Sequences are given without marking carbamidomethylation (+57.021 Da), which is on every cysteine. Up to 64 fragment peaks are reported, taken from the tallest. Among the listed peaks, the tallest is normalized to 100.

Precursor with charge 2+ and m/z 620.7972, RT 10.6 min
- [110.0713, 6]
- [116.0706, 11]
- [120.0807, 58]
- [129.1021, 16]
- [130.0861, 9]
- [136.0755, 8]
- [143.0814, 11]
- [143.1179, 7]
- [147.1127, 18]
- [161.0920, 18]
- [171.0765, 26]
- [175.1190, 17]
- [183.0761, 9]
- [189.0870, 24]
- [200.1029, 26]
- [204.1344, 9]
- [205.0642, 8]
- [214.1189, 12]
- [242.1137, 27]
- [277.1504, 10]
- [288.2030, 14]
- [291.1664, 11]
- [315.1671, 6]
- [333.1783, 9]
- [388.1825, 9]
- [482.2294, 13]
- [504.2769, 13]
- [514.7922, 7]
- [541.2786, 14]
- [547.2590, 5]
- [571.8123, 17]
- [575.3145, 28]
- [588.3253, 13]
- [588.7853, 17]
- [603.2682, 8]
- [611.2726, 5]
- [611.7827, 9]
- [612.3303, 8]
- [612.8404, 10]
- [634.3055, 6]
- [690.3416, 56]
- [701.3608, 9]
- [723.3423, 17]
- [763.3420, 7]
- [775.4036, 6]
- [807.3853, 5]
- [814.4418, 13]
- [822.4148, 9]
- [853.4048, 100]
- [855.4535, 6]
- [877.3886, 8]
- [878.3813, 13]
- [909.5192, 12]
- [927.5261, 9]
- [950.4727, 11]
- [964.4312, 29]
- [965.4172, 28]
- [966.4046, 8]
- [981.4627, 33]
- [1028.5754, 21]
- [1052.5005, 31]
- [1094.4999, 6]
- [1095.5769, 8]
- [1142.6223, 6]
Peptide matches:
  STAQYDASEIR (confidence 99%)
PTMs: none; Chemical formula: C51H81N15O21; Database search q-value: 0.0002; Measured neutral mass: 1239.580 Da; Order taken from the database: S1-T2, S8-E9
Peak identities: 175.1190 is y1, 288.2030 is y2, 504.2769 is y4, 575.3145 is y5, 690.3416 is y6, 853.4048 is y7, 981.4627 is y8, 1052.5005 is y9, 189.0870 is b2, 388.1825 is b4, 964.4312 is y8-NH3, 482.2294 is y8-H2O²⁺, 171.0765 is b2-H2O, 242.1137 is b3-H2O, 161.0920 is a2, 611.7827 is precursor-H2O²⁺, 200.1029 is int(AQ), 136.0755 is immonium Y
Looks chimeric with: VNTLIRPDGEK [z=2] - 147.1127 is y1, 214.1189 is b2, 315.1671 is b3, 333.1783 is y3, 701.3608 is y6, 814.4418 is y7, 909.5192 is b8, 927.5261 is y8, 1028.5754 is y9, 1095.5769 is b10, 1142.6223 is y10

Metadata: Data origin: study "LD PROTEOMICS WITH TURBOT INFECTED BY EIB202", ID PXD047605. Sample: Scophthalmus maximus. Proteins were proteolysed with trypsin. Instrument: Q Exactive HF, HCD.